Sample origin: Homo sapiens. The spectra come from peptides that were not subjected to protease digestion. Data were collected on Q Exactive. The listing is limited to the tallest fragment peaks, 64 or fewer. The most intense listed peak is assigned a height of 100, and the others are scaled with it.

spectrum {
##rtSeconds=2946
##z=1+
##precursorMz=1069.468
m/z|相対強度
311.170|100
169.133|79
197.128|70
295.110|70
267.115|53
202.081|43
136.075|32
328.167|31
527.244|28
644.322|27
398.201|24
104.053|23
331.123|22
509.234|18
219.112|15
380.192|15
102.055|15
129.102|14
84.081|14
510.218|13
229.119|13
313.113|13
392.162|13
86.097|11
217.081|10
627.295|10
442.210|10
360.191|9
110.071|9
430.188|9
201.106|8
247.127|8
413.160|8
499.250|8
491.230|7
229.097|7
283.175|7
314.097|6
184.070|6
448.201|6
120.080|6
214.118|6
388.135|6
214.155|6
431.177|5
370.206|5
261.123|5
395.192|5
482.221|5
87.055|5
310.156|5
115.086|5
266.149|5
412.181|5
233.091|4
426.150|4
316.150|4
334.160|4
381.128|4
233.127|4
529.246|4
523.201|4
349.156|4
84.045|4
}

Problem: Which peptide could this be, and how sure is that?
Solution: YMMPVNSEV
Certainty: 0.99

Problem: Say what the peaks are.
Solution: 247.127 (y2), 334.160 (y3), 448.201 (y4), 644.322 (y6), 295.110 (b2), 426.150 (b3), 523.201 (b4), 229.119 (y2-H2O), 316.150 (y3-H2O), 430.188 (y4-H2O), 431.177 (y4-NH3), 627.295 (y6-NH3), 267.115 (a2), 311.170 (int(PVN)), 313.113 (int(NSE-H2O)), 328.167 (int(MPV)), 331.123 (int(NSE)), 398.201 (int(PVNS)), 442.210 (int(MPVN)), 527.244 (int(PVNSE)), 84.045 (immonium E-H2O), 87.055 (immonium N), 102.055 (immonium E), 104.053 (immonium M), 136.075 (immonium Y)

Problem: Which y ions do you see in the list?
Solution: y2, y3, y4 and y6.